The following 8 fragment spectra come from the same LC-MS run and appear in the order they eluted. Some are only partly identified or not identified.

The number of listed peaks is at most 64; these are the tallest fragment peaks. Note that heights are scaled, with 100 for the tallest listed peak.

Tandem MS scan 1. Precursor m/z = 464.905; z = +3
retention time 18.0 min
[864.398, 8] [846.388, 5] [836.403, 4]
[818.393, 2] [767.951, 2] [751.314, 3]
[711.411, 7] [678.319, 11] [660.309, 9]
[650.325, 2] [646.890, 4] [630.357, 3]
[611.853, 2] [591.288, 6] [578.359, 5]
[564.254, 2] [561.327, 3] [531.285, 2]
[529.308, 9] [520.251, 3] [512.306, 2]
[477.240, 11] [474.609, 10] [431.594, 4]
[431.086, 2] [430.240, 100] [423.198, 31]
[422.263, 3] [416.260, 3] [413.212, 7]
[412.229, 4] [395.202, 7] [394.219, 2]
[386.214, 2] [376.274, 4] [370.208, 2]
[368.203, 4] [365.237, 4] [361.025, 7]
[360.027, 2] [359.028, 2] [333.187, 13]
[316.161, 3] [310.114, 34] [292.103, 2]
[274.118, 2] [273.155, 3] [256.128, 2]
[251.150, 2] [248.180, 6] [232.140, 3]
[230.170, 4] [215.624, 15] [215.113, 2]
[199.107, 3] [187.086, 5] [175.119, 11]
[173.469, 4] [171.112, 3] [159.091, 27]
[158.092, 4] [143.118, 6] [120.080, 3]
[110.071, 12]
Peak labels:
y1 +R	175.119
y2 +G	232.140
y3 +T	333.187
y4 +P	430.240
y4++	215.624
y5 +V	529.308
b3 +DGH	310.114
b4 +L	423.198
b5 +P	520.251
b6 +A	591.288
b7 +S	678.319
b8 +W	864.398
y1-NH3	158.092
y2-NH3	215.113
y3-NH3	316.161
y4-H2O	412.229
y4-NH3	413.212
y9-NH3++	477.240
b3-H2O	292.103
b7-H2O	660.309
b8-H2O	846.388
a4	395.202
a7	650.325
a8	836.403
int(PT-CO)	171.112
int(PT)	199.107
int(HL)	251.150
int(PAS)	256.128
int(SW)	274.118
imm. H	110.071
imm. W	159.091
Possible identities: {"DGHLPASWVPTGR": 0.99}
Species: Chaetomium thermophilum

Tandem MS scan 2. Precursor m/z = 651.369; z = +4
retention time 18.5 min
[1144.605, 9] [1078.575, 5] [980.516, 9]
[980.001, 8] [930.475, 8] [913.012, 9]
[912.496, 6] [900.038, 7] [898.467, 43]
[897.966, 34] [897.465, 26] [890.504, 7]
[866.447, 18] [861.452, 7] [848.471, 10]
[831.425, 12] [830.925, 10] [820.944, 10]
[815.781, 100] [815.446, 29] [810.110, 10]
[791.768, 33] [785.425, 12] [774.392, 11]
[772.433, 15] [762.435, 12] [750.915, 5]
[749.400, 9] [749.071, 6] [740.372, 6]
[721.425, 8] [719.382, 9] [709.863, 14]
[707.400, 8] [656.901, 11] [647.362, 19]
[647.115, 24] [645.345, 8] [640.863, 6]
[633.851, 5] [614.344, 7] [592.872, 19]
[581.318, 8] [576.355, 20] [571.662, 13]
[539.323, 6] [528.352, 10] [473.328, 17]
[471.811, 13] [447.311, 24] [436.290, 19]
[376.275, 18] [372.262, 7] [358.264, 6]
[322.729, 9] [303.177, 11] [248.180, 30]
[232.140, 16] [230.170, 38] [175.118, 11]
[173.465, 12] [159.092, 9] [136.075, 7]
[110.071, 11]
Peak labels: none made
Possible identities: unknown

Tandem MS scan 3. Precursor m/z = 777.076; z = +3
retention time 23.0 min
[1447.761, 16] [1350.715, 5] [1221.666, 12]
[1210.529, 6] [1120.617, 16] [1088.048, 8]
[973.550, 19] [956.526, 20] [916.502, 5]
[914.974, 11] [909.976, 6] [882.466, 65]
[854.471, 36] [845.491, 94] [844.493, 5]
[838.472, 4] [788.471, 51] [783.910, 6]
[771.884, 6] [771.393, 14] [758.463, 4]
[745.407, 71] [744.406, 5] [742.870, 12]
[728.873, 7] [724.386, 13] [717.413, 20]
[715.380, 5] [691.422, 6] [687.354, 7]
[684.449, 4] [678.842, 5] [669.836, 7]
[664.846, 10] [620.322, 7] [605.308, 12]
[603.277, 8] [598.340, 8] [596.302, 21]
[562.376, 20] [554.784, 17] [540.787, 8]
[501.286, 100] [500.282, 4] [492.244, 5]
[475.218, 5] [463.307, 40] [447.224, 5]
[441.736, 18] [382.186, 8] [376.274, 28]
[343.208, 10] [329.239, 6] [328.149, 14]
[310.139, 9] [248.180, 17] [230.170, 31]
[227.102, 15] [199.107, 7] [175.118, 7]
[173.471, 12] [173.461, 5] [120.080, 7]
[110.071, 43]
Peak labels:
y1 +K(tmt)	376.274
y2 +S	463.307
y3 +V	562.376
y4 +Q(deam)	691.422
y5 +P	788.471
y6 +G	845.491
y7 +Q	973.550
y8 +F	1120.617
y9 +T	1221.666
y10 +E	1350.715
y11 +P	1447.761
y11++	724.386
y14++ +PFH	914.974
b1 +(tmt)-V	329.239
b3 +GD	501.286
b4 +P	598.340
b5 +F	745.407
b6 +H	882.466
b6++	441.736
b8++ +PE	554.784
b9++ +T	605.308
b10++ +F	678.842
b11++ +Q	742.870
y7-NH3	956.526
y11-H2O++	715.380
y12-H2O++	783.910
b9-H2O++	596.302
b10-H2O++	669.836
a5	717.413
a6	854.471
int(PE-CO)	199.107
int(PE)	227.102
int(PET-H2O)	310.139
int(PET)	328.149
int(PFH)	382.186
int(PETF)	475.218
int(PETFQ)	603.277
imm. H	110.071
imm. F	120.080
intact tag	230.170
Possible identities: {"(tmt)-VGDPFHPETFQGPQ(deam)VSK(tmt)": 0.99}
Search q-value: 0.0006; Species: Chaetomium thermophilum

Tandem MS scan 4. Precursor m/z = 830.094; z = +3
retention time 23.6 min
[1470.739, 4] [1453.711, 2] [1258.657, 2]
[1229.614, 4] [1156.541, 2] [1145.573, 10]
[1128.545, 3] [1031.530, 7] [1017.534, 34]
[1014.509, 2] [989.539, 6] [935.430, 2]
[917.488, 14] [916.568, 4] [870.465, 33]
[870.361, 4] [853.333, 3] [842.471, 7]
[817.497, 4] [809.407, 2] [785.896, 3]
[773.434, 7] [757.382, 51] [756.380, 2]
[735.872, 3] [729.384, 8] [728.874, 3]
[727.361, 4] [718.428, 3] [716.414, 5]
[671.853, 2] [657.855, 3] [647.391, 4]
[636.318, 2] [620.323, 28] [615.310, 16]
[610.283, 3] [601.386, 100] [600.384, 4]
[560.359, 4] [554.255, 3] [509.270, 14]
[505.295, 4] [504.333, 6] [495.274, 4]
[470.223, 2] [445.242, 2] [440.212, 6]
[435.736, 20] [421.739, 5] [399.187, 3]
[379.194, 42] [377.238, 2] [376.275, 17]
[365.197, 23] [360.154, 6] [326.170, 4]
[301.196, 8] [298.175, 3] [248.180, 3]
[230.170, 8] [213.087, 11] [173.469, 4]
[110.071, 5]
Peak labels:
y1 +K(tmt)	376.275
y2 +Q	504.333
y3 +P	601.386
y3++	301.196
y4 +D	716.414
y5 +G	773.434
y7 +SG	917.488
y8 +N	1031.530
y9 +N	1145.573
y10 +I	1258.657
y12 +PD	1470.739
y12++	735.872
y13++ +F	809.407
b1 +(tmt)-F	377.238
b2 +Q	505.295
b3 +D	620.323
b4 +H	757.382
b4++	379.194
b5 +I	870.465
b5++	435.736
b6 +F	1017.534
b6++	509.270
b8 +PD	1229.614
b8++	615.310
b9++ +I	671.853
b10++ +N	728.874
b11++ +N	785.896
y8-NH3	1014.509
y9-NH3	1128.545
y12-NH3	1453.711
y12-NH3++	727.361
b15-NH3++	935.430
a4	729.384
a5	842.471
a6	989.539
int(PD)	213.087
int(PDI)	326.170
int(FPD)	360.154
int(PDIN)	440.212
int(HIFP)	495.274
int(PDINN)	554.255
imm. H	110.071
intact tag	230.170
Possible identities: {"(tmt)-FQDHIFPDINNSGGDPQK(tmt) with an M+1 precursor": 0.99}
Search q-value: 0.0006; Species: Chaetomium thermophilum

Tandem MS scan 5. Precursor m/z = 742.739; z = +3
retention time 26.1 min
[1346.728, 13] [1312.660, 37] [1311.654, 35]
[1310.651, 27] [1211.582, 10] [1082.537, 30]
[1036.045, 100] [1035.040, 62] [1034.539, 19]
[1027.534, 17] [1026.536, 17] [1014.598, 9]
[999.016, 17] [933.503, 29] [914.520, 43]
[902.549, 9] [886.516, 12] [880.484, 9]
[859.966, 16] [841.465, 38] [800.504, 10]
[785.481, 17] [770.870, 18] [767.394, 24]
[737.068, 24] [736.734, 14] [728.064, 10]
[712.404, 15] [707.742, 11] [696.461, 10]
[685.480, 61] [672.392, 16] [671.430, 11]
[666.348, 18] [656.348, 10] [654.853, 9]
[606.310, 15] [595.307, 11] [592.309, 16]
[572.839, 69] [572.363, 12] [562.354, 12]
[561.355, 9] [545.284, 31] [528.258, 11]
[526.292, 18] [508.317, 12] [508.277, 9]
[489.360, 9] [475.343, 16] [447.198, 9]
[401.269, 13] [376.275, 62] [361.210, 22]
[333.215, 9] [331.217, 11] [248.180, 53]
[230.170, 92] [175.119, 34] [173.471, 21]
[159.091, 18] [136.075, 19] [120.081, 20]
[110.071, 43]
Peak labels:
y1 +R	175.119
y4 +PIC(cam)	545.284
y5 +K(tmt)	902.549
y6++ +I	508.317
y7++ +E	572.839
y9 +SD	1346.728
y13++	859.966
y14++ +F	933.503
b1 +(tmt)-M	361.210
b2 +F	508.277
b3 +S	595.307
b4 +A	666.348
b5 +T	767.394
b6 +L	880.484
b8 +SD	1082.537
b9 +E	1211.582
b11++ +IK(tmt)	841.465
y4-NH3	528.258
a1	333.215
precursor-H2O+++	736.734
precursor-NH3+++	737.068
imm. F	120.081
intact tag	230.170
Possible identities: {"(tmt)-MFSATLSDEIK(tmt)PIC(cam)R": 0.99}
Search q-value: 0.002; Species: Chaetomium thermophilum; Cleavage: one end was not made by the enzyme

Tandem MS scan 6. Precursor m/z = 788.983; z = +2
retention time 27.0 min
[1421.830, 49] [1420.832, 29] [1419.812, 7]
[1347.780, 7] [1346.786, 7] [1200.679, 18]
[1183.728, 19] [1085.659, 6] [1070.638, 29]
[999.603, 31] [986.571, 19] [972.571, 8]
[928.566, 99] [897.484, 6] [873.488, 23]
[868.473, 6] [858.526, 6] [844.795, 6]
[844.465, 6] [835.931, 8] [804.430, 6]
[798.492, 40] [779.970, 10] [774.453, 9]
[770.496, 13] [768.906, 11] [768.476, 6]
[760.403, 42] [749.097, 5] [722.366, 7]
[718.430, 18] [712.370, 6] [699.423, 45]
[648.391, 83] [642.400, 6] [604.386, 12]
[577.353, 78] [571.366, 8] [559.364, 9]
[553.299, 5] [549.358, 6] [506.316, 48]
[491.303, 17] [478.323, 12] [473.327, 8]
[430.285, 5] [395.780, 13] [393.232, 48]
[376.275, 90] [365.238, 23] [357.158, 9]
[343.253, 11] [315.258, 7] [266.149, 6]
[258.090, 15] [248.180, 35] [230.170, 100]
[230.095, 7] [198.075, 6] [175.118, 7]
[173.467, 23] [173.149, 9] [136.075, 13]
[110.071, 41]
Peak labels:
y1 +K(tmt)	376.275
y2 +D	491.303
y3 +L	604.386
y4 +N	718.430
y6 +PL	928.566
y7 +A	999.603
y8 +A	1070.638
y9 +L	1183.728
b1 +(tmt)-Y	393.232
b2 +L	506.316
b3 +A	577.353
b4 +A	648.391
b6 +PL	858.526
b7 +N	972.571
b8 +L	1085.659
b9 +D	1200.679
a1	365.238
a2	478.323
a3	549.358
precursor-NH3++	779.970
int(PLNLD)	553.299
imm. Y	136.075
intact tag	230.170
Possible identities: {"(tmt)-YLAAPLNLDK(tmt) with an M+1 precursor": 0.99}
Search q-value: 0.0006; Species: Chaetomium thermophilum

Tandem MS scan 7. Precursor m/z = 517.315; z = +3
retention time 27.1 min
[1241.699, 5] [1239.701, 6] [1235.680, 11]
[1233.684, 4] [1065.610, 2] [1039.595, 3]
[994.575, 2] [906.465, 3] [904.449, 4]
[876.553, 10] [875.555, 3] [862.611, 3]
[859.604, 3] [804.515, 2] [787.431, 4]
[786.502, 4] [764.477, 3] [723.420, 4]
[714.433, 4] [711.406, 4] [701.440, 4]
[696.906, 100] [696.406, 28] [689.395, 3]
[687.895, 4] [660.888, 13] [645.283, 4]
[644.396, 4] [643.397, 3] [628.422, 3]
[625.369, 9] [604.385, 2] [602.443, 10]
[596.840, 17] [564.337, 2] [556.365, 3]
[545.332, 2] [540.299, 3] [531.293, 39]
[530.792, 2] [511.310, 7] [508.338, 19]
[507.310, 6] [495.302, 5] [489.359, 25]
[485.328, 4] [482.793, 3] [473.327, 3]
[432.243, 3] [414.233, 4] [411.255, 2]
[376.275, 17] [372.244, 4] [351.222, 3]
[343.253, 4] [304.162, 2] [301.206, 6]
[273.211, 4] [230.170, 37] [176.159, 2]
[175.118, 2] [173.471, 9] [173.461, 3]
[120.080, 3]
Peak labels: none made
Possible identities: no confident match

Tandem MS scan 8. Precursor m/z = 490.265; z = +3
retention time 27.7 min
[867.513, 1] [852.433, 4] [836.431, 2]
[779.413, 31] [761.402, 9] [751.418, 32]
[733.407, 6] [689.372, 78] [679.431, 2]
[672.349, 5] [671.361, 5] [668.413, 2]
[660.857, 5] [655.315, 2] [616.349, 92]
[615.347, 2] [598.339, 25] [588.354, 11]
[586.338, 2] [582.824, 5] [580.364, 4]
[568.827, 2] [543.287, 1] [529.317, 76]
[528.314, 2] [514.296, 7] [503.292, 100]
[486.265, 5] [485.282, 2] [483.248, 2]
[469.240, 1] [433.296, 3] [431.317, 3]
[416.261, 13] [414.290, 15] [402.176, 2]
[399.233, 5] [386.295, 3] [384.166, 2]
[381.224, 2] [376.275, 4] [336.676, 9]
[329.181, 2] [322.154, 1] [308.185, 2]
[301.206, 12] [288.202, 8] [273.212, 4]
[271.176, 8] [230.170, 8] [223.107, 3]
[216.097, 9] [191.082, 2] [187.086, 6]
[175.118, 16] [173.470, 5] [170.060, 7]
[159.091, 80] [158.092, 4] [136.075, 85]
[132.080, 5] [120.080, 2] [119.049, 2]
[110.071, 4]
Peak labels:
y1 +R	175.118
y2 +L	288.202
y3 +Q	416.261
y4 +S	503.292
y5 +W	689.372
y6 +Y	852.433
b1 +(tmt)-A	301.206
b2 +L	414.290
b3 +D	529.317
b4 +S	616.349
b5 +Y	779.413
y1-NH3	158.092
y2-NH3	271.176
y3-NH3	399.233
y4-H2O	485.282
y4-NH3	486.265
y5-H2O	671.361
y5-NH3	672.349
y5-NH3++	336.676
b4-H2O	598.339
b5-H2O	761.402
a1	273.212
a2	386.295
a4	588.354
a5	751.418
int(SQ)	216.097
int(SQL)	329.181
int(WSQ-H2O)	384.166
int(WSQ)	402.176
imm. Y	136.075
imm. W	159.091
intact tag	230.170
Possible identities: {"(tmt)-ALDSYWSQLR with an M+1 precursor": 0.99}
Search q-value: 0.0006; Species: Chaetomium thermophilum

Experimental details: The sample derives from Thermochaetoides thermophila. Protease: trypsin. Acquisition details: instrument Q Exactive Plus, fragmentation HCD.